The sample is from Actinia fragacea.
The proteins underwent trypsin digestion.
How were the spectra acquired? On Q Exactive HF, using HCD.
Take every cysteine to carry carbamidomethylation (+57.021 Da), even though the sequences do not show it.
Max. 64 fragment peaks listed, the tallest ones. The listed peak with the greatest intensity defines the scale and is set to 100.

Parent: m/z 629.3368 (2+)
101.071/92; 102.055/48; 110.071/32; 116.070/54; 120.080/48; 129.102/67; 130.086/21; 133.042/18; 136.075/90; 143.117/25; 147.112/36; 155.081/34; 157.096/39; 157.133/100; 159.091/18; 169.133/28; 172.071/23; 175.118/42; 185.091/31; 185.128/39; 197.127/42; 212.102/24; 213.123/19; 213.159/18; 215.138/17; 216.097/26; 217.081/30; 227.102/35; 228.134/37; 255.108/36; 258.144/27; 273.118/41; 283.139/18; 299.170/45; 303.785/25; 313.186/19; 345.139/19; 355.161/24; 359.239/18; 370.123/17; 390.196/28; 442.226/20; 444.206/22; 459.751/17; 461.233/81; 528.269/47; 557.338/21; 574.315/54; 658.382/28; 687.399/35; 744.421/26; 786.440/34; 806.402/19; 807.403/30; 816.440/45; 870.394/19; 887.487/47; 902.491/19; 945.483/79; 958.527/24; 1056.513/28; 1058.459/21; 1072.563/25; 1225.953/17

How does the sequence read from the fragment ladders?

For the precursor at m/z 629.3368 in charge state 2+, the neutral mass is 1256.659 Da.

The y series goes from the C-terminus, and its starting value is water plus a proton (19.018):
y1 147.112: +128.094 = K
y3 390.196: +243.084 = a gap that could be D + Q, or E + N, or G + W
y4 461.233: +71.037 = A
y5 574.315: +113.082 = L/I
y6 687.399: +113.084 = L/I
y7 816.440: +129.041 = E
y8 945.483: +129.043 = E
Remaining mass between the last y ion and MH+: 312.18 = perhaps R + R

b ions, from the N-terminus, starting at a proton (1.007):
b2 185.128: +184.121 = a gap that could be A + L/I
b3 313.186: +128.058 = Q
b4 442.226: +129.040 = E

Putting the steps together: [184.121]QEELLA[243.084]K. This is not a full sequence. I and L are not distinguished.

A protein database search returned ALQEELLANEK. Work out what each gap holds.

184.121: AL, 184.121 by calculation
243.084: NE, 243.086 by calculation
Whole peptide: calculated 1256.661 Da, measured 1256.659.

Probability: 99%
Matched peaks:
101.071,imm(Q)
102.055,imm(E)
129.102,y1-H2O
130.086,y1-NH3
147.112,y1
157.133,a2
185.128,b2
258.144,y2-H2O
299.170,internal LAN
313.186,b3
390.196,y3
442.226,b4
444.206,y4-NH3
461.233,y4
528.269,y9-H2O^2
574.315,y5
687.399,y6
816.440,y7
945.483,y8
1056.513,y9-NH3